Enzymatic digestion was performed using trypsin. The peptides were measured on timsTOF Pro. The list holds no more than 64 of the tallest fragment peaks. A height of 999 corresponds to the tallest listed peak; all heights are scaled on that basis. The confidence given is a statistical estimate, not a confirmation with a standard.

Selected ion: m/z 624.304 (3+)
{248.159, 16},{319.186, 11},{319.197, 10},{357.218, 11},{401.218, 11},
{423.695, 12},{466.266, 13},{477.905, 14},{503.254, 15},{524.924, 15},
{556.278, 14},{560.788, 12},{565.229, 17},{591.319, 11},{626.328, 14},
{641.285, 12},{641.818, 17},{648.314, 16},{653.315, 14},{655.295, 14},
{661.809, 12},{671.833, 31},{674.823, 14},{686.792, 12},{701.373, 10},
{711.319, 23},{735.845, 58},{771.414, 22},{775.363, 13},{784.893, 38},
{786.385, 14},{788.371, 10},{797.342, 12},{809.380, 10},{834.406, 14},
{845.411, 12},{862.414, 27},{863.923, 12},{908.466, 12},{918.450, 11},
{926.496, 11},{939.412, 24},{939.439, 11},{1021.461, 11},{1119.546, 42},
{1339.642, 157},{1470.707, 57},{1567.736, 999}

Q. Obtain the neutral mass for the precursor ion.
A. By the relation M = (m/z − 1.00728) × 3, M is 1869.890 Da.

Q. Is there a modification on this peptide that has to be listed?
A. No modifications to list.

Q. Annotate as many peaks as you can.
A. y2 (248.159) | y3 (319.197) | y4 (466.266) | y7 (771.414) | y8 (908.466) | y9++ (503.254) | y11 (1119.546) | y12++ (641.818) | y13 (1339.642) | y14 (1470.707) | y14++ (735.845) | y15 (1567.736) | y17++ (862.414) | b4 (401.218) | b8 (809.380) | y13-NH3++ (661.809) | y15-H2O++ (775.363)

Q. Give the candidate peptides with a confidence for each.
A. FGVPMGYGGPHAAYFATK
How sure: very strong
Close rivals: none